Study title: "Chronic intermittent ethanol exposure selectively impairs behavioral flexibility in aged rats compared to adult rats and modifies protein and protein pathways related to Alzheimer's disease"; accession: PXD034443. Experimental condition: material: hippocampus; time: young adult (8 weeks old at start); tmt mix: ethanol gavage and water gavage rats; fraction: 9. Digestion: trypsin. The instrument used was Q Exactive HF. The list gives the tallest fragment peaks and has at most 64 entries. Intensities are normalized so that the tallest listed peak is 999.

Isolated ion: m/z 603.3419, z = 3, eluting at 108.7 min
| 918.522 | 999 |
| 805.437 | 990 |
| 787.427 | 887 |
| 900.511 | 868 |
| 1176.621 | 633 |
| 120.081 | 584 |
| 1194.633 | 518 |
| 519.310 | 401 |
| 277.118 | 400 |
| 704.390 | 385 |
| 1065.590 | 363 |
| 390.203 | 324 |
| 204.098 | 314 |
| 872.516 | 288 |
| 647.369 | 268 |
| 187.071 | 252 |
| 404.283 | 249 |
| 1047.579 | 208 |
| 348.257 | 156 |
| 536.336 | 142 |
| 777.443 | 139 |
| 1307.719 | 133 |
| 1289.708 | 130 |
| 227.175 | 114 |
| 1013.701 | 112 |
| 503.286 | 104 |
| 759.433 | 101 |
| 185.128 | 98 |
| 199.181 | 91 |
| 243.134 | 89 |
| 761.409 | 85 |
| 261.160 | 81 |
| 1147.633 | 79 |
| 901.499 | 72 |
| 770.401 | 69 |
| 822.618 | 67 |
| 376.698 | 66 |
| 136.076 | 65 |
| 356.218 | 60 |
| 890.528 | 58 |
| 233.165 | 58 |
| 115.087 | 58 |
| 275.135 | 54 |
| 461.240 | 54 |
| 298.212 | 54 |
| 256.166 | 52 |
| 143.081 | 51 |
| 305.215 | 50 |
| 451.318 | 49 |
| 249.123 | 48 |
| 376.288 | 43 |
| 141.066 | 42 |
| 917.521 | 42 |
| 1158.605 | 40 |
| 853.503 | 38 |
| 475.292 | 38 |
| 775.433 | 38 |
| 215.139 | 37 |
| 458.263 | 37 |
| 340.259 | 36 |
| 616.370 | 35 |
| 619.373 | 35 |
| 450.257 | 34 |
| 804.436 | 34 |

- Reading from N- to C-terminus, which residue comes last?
  Asparagine [N].

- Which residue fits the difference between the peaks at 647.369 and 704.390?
  The difference is 57.021, which corresponds to glycine (G), residue mass 57.021.

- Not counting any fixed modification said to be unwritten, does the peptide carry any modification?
  Yes. Reportable: a TMTpro tag on the N-terminus.

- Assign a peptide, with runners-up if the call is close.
    (tmtpro)-VDQGTLFELILAAN [0.99]

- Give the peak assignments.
  115.087 -> internal AA-CO | 120.081 -> immonium F | 143.081 -> internal AA | 185.128 -> internal LA | 187.071 -> y2-NH3 | 199.181 -> internal LI-CO | 204.098 -> y2 | 215.139 -> internal TL | 227.175 -> internal LI | 233.165 -> internal LF-CO | 243.134 -> internal EL | 249.123 -> internal FE-CO | 256.166 -> internal LAA | 261.160 -> internal LF | 275.135 -> y3 | 277.118 -> internal FE | 298.212 -> internal ILA | 305.215 -> whole tag | 340.259 -> internal LIL | 356.218 -> internal ELI | 376.288 -> a1 | 390.203 -> internal LFE | 404.283 -> b1 | 503.286 -> internal LFEL | 519.310 -> b2 | 619.373 -> a3 | 647.369 -> b3 | 704.390 -> b4 | 777.443 -> a5 | 787.427 -> b5-H2O | 805.437 -> b5 | 890.528 -> a6 | 900.511 -> b6-H2O | 901.499 -> b6-NH3 | 918.522 -> b6 | 1047.579 -> b7-H2O | 1065.590 -> b7 | 1176.621 -> b8-H2O | 1194.633 -> b8 | 1289.708 -> y12 | 1307.719 -> b9

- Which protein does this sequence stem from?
  S-phase kinase-associated protein 1 (Skp1, Q6PEC4), residues 95 to 108 (other genes whose proteins hold it: 1).

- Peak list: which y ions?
  y2, y3 and y12.

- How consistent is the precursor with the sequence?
  Computed m/z 603.3423, giving -0.7 ppm error.

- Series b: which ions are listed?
  b1, b2, b3, b4, b5, b6, b7, b8 and b9.